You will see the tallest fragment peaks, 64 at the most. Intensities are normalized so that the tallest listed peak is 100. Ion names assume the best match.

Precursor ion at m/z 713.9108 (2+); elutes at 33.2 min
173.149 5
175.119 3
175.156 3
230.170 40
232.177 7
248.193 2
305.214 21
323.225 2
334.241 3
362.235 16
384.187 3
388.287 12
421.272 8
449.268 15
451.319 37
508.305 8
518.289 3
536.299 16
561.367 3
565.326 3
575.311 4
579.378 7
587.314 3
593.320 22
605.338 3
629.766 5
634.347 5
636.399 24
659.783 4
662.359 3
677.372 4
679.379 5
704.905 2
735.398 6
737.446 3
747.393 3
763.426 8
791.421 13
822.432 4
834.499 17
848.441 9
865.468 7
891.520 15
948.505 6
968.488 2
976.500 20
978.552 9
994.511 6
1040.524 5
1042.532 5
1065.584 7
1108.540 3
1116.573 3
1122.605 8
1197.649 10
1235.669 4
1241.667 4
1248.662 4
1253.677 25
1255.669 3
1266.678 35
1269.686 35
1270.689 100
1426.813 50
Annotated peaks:
- 305.214: whole tag
- 334.241: a1
- 362.235: b1
- 384.187: internal-PTGQ
- 421.272: a2
- 449.268: b2
- 451.319: y1
- 508.305: a3
- 518.289: b3-H2O
- 536.299: b3
- 561.367: y2-H2O
- 565.326: a4
- 575.311: b4-H2O
- 579.378: y2
- 593.320: b4
- 636.399: y3
- 704.905: p-H2O++
- 737.446: y4
- 763.426: a6
- 791.421: b6
- 834.499: y5
- 848.441: b7
- 891.520: y6
- 948.505: a8
- 976.500: b8
- 978.552: y7
- 1065.584: y8
- 1426.813: p
Proposed peptide: (+304.21)-GSSGPTGQK(+304.21) - 0.99
Mass error: -0.2 ppm
Matched intensity: 48%
Species: Mus musculus
Measured neutral mass: 1425.807 Da
Residues whose order the peaks leave open: none

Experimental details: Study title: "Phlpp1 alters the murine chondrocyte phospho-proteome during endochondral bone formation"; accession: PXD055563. Material from Mus musculus was analysed. The sample: material: chondrocytes; extract: total protein (unenriched); fraction: 05. Enzyme used for proteolysis: trypsin. Acquisition instrument: Orbitrap Fusion Lumos.